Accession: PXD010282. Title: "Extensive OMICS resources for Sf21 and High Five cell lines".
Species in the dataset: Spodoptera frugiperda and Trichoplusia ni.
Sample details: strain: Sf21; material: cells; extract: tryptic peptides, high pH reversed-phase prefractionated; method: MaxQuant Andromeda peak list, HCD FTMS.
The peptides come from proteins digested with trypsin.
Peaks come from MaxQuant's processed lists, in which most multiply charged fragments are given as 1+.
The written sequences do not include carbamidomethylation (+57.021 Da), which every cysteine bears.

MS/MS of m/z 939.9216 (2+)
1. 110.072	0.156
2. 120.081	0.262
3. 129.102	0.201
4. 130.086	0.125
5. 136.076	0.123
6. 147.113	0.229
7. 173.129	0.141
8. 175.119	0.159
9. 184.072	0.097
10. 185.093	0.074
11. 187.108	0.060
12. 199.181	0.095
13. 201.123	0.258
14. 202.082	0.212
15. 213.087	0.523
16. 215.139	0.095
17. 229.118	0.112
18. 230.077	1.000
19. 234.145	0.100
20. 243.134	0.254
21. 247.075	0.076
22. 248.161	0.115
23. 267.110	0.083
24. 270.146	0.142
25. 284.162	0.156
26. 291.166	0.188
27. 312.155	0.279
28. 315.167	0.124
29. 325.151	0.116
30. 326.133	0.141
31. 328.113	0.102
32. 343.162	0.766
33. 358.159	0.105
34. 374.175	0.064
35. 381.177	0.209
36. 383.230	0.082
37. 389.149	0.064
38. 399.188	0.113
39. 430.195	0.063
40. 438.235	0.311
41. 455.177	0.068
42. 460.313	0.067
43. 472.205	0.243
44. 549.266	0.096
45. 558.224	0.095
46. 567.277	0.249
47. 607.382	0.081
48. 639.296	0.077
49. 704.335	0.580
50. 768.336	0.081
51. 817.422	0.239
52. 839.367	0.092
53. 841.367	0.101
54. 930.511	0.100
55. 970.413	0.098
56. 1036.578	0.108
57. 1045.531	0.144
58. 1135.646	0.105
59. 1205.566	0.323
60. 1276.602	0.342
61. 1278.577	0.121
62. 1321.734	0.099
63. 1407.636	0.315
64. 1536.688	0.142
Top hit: NDLEMACDILHEFGSK [0.99]
Modifications: only the fixed ones | Chemical formula: C79H123N21O28S2 | Explained intensity: 68% | Bond coverage: 14 of 15 | Precursor neutral mass: 1877.829 Da | Residues the ladder does not order: N1-D2
Peak assignments: y1 = 147.113, y2 = 234.145, y3 = 291.166, y4 = 438.235, y5 = 567.277, y6 = 704.335, y7 = 817.422, y8 = 930.511, y9 = 1045.531, y10 = 1205.566, y11 = 1276.602, y12 = 1407.636, y13 = 1536.688, b2 = 230.077, b3 = 343.162, b4 = 472.205, y1-H2O = 129.102, y1-NH3 = 130.086, y5-H2O = 549.266, b3-H2O = 325.151, b3-NH3 = 326.133, b4-NH3 = 455.177, a2 = 202.082, a3 = 315.167, int DL-CO = 201.123, int LE-CO = 215.139, int DL = 229.118, int LE = 243.134, int HE = 267.110, int DLE = 358.159, int LEM = 374.175, int CDI = 389.149, immonium H = 110.072, immonium F = 120.081